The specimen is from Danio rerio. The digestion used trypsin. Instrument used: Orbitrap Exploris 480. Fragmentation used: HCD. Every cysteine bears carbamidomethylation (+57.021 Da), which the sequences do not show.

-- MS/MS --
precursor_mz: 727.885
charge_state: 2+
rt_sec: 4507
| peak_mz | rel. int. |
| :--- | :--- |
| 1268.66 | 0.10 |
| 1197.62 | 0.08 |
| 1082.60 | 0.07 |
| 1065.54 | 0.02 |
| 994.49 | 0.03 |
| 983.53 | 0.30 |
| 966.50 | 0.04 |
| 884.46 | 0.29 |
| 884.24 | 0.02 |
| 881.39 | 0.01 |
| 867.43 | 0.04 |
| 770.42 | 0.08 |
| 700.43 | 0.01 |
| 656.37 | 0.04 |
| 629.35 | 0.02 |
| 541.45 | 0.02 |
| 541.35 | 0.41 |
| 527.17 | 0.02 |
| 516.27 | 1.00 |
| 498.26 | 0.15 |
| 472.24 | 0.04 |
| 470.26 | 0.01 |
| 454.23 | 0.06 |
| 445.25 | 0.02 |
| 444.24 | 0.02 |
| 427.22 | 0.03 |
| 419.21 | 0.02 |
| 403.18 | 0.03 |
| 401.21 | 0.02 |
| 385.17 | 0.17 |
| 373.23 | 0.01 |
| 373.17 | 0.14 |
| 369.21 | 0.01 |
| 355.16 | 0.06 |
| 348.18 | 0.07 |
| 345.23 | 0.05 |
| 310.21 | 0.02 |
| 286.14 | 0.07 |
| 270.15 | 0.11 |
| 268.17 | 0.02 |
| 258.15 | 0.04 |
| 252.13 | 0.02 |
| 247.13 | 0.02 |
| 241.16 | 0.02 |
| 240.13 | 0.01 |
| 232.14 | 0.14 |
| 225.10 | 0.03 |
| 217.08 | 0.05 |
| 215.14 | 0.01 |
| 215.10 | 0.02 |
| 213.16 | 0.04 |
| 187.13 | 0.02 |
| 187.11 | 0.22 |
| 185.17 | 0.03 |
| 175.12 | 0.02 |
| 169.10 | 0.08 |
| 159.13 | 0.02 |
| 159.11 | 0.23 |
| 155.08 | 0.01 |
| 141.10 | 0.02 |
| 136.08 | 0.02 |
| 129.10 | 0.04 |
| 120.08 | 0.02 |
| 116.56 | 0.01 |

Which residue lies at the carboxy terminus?
Arginine (R)

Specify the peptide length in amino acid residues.
The peptide is 14 residues long.

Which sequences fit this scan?
1) SVADVVNNDPVIGR, almost certain, 99%

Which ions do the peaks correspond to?
a2 159.11, b2-H2O 169.10, y1 175.12, internal VI-CO 185.17, b2 187.11, internal VI 213.16, internal DV 215.10, y2 232.14, b3-H2O 240.13, b3 258.15, internal VAD 286.14, internal PVI 310.21, y3 345.23, b4-H2O 355.16, b4 373.17, b5-H2O 454.23, b5 472.24, y5 541.35, y6 656.37, y7 770.42, y8-NH3 867.43, y8 884.46, y9-NH3 966.50, y9 983.53, y10 1082.60, y11 1197.62, y12 1268.66